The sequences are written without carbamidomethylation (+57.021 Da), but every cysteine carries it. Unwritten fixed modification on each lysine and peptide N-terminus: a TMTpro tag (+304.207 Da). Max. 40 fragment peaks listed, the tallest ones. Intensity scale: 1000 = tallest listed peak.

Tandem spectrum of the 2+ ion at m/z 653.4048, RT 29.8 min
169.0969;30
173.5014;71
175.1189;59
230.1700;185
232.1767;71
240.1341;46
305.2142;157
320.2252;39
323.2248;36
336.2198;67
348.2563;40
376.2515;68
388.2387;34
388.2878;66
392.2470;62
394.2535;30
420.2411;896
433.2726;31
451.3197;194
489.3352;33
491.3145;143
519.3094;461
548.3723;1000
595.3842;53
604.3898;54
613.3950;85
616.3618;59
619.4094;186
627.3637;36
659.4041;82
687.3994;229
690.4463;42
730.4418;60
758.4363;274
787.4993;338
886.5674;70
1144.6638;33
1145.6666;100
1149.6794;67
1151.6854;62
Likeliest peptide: DVPAPAK
Match probability: 30%
Lower-ranked matches: VDPAPAK - 25%; VDPAAPK - 20%; anything else - 25%
These differ by one swap of neighbours.
Interpreted peaks (first sequence): internal PA (169.0969), internal APA (240.1341), intact tag (305.2142), a1 (392.2470), y5²⁺ (394.2535), b1 (420.2411), y1 (451.3197), a2 (491.3145), b2 (519.3094), b3 (616.3618), y3 (619.4094), a4 (659.4041), b4 (687.3994), y4 (690.4463), y5 (787.4993), y6 (886.5674)

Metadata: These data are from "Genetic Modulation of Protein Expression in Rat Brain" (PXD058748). This sample is of Rattus norvegicus origin. Experimental condition: material: whole brain. Peptides were produced with trypsin as the protease. Fragmentation: HCD; instrument: Orbitrap Fusion.